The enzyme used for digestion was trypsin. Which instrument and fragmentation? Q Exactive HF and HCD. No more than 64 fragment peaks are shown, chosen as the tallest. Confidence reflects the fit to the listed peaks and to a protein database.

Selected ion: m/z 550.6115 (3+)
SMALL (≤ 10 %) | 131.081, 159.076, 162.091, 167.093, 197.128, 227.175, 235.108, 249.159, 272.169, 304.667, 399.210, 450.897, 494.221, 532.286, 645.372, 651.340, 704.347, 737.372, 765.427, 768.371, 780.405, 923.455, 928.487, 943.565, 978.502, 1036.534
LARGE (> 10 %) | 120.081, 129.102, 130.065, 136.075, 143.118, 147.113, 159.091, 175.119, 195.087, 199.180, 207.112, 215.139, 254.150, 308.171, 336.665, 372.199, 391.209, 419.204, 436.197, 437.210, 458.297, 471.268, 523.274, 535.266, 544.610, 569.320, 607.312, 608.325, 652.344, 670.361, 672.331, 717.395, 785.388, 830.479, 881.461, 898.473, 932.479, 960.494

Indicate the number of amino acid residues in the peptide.
14 residues in total.

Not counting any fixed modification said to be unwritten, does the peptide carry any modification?
Yes. Present: oxidation on M12.

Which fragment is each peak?
175.119 (y1); 436.197 (y4); 535.266 (y5); 672.331 (y6); 336.665 (y6^2); 494.221 (y8^2); 607.312 (y10^2); 450.897 (y11^3); 704.347 (y12^2); 437.210 (b4); 978.502 (b8); 372.199 (y4-CH4SO); 471.268 (y5-CH4SO); 608.325 (y6-CH4SO); 304.667 (y6-CH4SO^2); 737.372 (y7-CH4SO); 1036.534 (y9-CH4SO); 419.204 (b4-H2O); 532.286 (b5-H2O); 645.372 (b6-H2O); 960.494 (b8-H2O); 215.139 (a2); 544.610 (p-H2O^3); 308.171 (internal LGH); 159.091 (immonium W)

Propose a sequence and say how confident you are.
ELGHILWEHVGM[+15.9949]GR [99%]
Probably mixed in: FSTGGNNRPAIWIDTGIHSR, charge 4, m/z 550.53; its peaks: 235.108 (b2); 399.210 (y3); 670.361 (y6); 785.388 (y7); 898.473 (y8)